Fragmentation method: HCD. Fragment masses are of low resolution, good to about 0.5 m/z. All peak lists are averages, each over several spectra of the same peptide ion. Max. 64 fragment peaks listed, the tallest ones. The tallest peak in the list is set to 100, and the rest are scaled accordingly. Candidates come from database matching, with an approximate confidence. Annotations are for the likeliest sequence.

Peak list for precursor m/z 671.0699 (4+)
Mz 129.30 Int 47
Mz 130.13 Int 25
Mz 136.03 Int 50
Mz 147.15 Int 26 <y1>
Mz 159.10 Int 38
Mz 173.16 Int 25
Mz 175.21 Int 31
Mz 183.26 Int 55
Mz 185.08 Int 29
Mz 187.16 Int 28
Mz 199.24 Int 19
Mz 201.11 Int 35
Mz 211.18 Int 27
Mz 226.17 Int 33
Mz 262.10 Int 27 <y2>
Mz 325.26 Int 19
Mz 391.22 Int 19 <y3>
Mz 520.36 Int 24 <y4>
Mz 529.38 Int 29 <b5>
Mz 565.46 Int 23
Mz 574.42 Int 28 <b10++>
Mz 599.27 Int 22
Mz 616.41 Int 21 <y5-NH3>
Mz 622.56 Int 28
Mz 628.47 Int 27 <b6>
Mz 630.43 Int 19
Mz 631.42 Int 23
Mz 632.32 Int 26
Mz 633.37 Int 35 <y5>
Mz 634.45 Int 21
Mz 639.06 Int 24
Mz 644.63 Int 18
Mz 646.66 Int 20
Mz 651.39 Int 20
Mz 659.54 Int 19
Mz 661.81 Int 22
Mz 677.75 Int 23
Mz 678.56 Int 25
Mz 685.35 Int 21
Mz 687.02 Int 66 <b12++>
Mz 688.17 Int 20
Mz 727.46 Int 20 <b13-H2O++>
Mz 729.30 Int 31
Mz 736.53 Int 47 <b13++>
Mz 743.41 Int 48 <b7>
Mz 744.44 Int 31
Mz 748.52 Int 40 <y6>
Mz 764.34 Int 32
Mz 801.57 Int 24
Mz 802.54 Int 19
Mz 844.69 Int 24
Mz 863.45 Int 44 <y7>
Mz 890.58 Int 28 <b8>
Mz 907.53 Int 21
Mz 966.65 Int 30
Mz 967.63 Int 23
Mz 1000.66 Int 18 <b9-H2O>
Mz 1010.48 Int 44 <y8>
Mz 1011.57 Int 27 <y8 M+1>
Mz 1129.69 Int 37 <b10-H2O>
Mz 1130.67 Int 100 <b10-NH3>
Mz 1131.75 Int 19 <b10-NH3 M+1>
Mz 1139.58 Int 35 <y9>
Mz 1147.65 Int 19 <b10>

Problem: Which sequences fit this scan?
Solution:
  DRGLSVDFKEPQVAEFDDLEEDK (prob. 0.99)

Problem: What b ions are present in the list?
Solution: b5, b6, b7, b8, b10, b12 and b13.